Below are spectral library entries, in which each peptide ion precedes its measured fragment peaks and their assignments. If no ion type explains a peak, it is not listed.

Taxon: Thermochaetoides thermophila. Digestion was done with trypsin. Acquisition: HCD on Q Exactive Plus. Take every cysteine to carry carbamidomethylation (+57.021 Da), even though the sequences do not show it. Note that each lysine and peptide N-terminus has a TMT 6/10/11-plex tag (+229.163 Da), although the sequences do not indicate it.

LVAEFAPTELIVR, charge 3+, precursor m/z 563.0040
102.055 20 Imm-E
120.080 422 Imm-F
171.112 51 VA internal
175.119 60 y(1)
181.097 21 PT-H2O internal
199.107 41 PT internal
230.170 22 tag ion
257.160 16 y(2)-NH3
274.187 29 y(2)
310.139 24 PTE-H2O internal
315.258 17 a(1)
328.149 38 PTE internal
343.253 63 b(1)
387.270 51 y(3)
405.247 14 y(7)-H2O++
414.252 199 y(7)++
441.233 51 PTEL internal
442.321 115 b(2)
500.354 122 y(4)
513.359 172 b(3)
554.317 24 PTELI internal
611.386 14 y(5)-H2O
614.406 63 a(4)
629.397 190 y(5)
642.401 999 b(4)
712.435 18 y(6)-H2O
730.445 294 y(6)
761.475 90 a(5)
789.470 507 b(5)
809.487 97 y(7)-H2O
827.497 820 y(7)
832.512 29 a(6)
860.507 198 b(6)
898.534 60 y(8)
1045.602 18 y(9)
Posterior probability: 0.99

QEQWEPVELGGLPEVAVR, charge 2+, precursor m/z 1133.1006
175.118 241 y(1)
230.169 299 tag ion
326.170 86 EPV internal
330.233 98 a(1)
345.223 89 y(3)
358.228 276 b(1)
444.291 150 y(4)
487.270 355 b(2)
587.333 147 a(3)
615.328 532 b(3)
653.362 101 y(6)-NH3
670.387 306 y(6)
773.413 157 a(4)
783.464 74 y(7)
801.406 430 b(4)
897.514 271 y(9)
902.453 189 a(5)
930.449 892 b(5)
1010.594 197 y(10)
1124.099 129 prec-H2O++
1124.594 497 prec-NH3++
1126.567 113 b(7)
1139.642 84 y(11)
1255.611 152 b(8)
1335.758 999 y(13)
1368.703 77 b(9)
1464.801 191 y(14)
1595.822 107 b(12)
1650.882 180 y(15)
1778.943 126 y(16)
Posterior probability: 0.99